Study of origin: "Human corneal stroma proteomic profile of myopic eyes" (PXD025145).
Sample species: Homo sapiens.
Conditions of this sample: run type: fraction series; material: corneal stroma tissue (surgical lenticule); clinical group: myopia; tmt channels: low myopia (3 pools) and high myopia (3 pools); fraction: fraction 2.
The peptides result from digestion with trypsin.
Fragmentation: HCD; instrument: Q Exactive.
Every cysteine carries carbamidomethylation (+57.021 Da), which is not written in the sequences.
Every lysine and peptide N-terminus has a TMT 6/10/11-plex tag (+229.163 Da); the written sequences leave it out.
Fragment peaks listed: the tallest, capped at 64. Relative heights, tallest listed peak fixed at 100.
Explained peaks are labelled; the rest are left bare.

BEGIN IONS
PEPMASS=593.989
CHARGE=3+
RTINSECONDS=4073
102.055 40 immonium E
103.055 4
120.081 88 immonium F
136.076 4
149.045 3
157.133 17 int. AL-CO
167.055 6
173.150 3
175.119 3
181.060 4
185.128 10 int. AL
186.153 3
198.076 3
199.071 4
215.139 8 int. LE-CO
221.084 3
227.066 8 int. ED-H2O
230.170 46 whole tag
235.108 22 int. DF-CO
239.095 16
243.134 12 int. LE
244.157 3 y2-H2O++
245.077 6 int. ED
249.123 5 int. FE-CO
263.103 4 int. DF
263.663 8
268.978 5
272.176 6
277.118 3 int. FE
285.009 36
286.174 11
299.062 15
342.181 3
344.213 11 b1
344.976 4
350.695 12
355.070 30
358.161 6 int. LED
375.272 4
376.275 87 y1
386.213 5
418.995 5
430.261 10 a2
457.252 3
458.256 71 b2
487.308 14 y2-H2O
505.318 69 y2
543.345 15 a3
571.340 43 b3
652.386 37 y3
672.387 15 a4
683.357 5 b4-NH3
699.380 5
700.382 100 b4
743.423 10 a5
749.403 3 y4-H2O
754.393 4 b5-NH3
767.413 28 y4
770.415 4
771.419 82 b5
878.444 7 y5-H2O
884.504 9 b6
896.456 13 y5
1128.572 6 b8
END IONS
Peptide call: NNLEALEDFEK
ID confidence: 99%
Lower-ranked matches: n/a
Mods: only the fixed ones; Calculated mass: 1778.9456 Da; Matched intensity: 81%; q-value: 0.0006